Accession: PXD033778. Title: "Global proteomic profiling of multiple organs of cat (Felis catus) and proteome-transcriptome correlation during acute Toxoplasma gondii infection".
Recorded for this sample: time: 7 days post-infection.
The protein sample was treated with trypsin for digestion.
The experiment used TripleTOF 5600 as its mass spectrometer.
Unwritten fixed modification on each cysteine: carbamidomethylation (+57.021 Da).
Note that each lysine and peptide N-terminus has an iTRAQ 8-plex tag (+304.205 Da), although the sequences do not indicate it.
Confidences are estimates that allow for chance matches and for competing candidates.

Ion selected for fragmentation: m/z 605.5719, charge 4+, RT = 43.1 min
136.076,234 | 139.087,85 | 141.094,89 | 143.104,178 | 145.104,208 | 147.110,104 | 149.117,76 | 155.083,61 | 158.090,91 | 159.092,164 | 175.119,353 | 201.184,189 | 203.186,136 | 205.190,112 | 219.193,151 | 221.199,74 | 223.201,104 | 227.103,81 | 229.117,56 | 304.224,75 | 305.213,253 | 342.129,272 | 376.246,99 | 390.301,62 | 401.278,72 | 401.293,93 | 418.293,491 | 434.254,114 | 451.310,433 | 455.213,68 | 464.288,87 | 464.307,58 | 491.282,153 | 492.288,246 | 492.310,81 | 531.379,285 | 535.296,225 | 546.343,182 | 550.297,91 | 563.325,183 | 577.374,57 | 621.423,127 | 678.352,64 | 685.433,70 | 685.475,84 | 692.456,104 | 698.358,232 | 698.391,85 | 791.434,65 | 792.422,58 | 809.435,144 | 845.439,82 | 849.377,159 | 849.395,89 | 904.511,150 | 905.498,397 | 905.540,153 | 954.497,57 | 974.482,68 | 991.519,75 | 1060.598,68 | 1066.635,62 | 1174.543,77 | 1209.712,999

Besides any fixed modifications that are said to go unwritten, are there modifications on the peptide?
No reportable modification.

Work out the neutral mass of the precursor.
Subtract 1.00728 from the m/z and multiply the result by 4: 2418.258 Da.

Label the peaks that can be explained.
y1 451.310, y3 621.423, y4 692.456, b2 535.296, b3 698.358, b4 845.439, b5 974.482, b7 1174.543, Y immonium 136.076

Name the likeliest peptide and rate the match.
TEYFEAEPEDLVAGIK
Confidence: 99%

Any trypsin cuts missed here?
No, none.

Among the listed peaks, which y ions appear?
y1, y3 and y4.

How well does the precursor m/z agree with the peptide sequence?
A theoretical m/z of 605.5768 puts the error at -8.0 ppm.